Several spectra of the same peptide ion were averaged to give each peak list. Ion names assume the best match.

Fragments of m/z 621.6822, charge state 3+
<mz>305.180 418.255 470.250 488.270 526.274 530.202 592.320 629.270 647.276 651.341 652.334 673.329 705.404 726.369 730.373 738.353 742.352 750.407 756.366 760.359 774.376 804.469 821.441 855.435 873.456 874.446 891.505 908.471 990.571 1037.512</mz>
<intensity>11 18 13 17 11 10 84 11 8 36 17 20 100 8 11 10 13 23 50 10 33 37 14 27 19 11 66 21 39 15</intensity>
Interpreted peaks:
m/z 305.180: y3
m/z 418.255: y4
m/z 592.320: y6
m/z 705.404: y7
m/z 804.469: y8
m/z 891.505: y9
m/z 990.571: y10
m/z 673.329: b6
m/z 774.376: b7
m/z 873.456: b8
m/z 488.270: y5-NH3
m/z 526.274: b5-H2O
m/z 756.366: b7-H2O
m/z 855.435: b8-H2O
m/z 874.446: b8 isotope
Match: IITSEETVVSVLSSITGK
Estimated confidence: high, 99%
Chemical formula: C81H143N19O30 | Calculated mass: 1862.0248 Da | Matched intensity: 71% | Order not fixed by the main ion series: I1-E6, T16-K18

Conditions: The sample derives from Zea mays. Fragmented using CID.